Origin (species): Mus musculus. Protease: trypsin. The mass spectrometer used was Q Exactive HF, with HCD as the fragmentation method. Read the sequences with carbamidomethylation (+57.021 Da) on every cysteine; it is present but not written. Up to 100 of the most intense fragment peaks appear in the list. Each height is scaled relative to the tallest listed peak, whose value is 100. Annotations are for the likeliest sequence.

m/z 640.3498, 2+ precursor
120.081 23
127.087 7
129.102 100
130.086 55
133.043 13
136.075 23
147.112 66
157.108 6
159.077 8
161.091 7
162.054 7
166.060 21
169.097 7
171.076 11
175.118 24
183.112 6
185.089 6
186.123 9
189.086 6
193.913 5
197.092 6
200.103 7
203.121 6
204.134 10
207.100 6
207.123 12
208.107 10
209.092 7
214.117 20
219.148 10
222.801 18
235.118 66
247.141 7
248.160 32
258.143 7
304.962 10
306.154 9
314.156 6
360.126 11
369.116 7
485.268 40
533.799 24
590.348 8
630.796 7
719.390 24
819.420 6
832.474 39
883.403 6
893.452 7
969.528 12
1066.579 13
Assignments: 147.112 (y1 +K) | 248.160 (y2 +T) | 590.348 (y6) | 719.390 (y7 +E) | 832.474 (y8 +L) | 969.528 (y9 +H) | 485.268 (y9^2+) | 1066.579 (y10 +P) | 533.799 (y10^2+) | 214.117 (b2 +VN) | 129.102 (y1-18) | 130.086 (y1-17) | 197.092 (b2-17) | 186.123 (a2) | 159.077 (int. GT) | 207.123 (int. PH-28) | 235.118 (int. PH)
Call: VNPHLEAGTLTK
Posterior probability: 0.99
Molecular formula: C56H94N16O18
Theoretical neutral mass: 1278.6932 Da
Error: -6.4 ppm
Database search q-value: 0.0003
Protein match: Neuralized-like protein 4 (Neurl4, Q5NCX5)
Protein positions: 1404-1415
Taxon: Mus musculus
Order not fixed by the main ion series: V1-N2, A7-L10